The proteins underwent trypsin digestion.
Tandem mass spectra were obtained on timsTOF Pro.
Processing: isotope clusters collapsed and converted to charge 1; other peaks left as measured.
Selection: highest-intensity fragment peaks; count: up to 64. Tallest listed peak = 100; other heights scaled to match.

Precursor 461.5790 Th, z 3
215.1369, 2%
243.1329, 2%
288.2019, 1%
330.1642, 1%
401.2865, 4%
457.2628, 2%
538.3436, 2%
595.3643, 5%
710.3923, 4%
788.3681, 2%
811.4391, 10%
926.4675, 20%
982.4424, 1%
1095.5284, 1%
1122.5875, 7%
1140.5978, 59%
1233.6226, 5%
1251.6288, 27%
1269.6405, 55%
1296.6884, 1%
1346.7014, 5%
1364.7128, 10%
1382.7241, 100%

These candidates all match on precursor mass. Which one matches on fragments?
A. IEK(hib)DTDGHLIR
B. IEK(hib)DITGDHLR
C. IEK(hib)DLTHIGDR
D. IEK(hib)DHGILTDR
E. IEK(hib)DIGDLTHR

A

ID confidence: 0.90
Fragment matches:
1382.7241: p
1140.5978: y9
1269.6405: y10
1251.6288: y10-H2O
926.4675: y8
811.4391: y7
1122.5875: y9-H2O
595.3643: y5
401.2865: y3
710.3923: y6
457.2628: b3
538.3436: y4
243.1329: b2
788.3681: b6
215.1369: a2
1095.5284: b9
330.1642: internal-K(hib)D
288.2019: y2
982.4424: b8